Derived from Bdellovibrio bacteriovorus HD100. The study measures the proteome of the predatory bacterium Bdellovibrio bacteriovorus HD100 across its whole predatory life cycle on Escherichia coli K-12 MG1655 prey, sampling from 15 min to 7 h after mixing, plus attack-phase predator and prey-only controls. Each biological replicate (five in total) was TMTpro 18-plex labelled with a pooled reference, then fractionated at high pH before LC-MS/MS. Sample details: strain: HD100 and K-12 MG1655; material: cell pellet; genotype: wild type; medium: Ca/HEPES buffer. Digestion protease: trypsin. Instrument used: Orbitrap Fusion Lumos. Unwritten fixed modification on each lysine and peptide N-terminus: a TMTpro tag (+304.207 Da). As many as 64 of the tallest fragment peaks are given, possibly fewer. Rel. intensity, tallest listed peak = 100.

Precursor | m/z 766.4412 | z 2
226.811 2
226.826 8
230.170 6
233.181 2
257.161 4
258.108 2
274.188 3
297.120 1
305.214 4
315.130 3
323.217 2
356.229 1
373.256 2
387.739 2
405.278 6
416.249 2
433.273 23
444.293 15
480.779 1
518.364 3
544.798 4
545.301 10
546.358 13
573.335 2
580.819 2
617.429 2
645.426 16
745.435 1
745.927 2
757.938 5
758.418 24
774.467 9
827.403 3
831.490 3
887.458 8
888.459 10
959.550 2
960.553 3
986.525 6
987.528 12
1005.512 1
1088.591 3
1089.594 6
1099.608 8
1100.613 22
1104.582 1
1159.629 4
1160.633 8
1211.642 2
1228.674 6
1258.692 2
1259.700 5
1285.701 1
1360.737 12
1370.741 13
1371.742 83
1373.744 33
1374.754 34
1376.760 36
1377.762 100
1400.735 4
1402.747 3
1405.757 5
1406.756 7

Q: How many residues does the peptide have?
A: The peptide is 11 residues long.

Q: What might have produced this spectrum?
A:
* QLVEGQEAVVR (confidence 0.99)

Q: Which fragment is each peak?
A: 274.188 (y_2+), 373.256 (y_3+), 444.293 (y_4+), 573.335 (y_5+), 758.418 (y_7+), 887.458 (y_8+), 986.525 (y_9+), 1099.608 (y_10+), 433.273 (b_1+), 546.358 (b_2+), 645.426 (b_3+), 774.467 (b_4+), 831.490 (b_5+), 959.550 (b_6+), 1088.591 (b_7+), 1159.629 (b_8+), 1258.692 (b_9+), 257.161 (y_2-NH3+), 356.229 (y_3-NH3+), 405.278 (a_1+), 518.364 (a_2+), 617.429 (a_3+), 297.120 (int EGQ-H2O), 315.130 (int EGQ), 305.214 (tag ion)

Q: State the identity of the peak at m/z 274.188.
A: The ion observed at m/z 274.188 is y_2+. It represents the last 2 residues (VR), charge 1+.

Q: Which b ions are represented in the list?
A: b1, b2, b3, b4, b5, b6, b7, b8 and b9.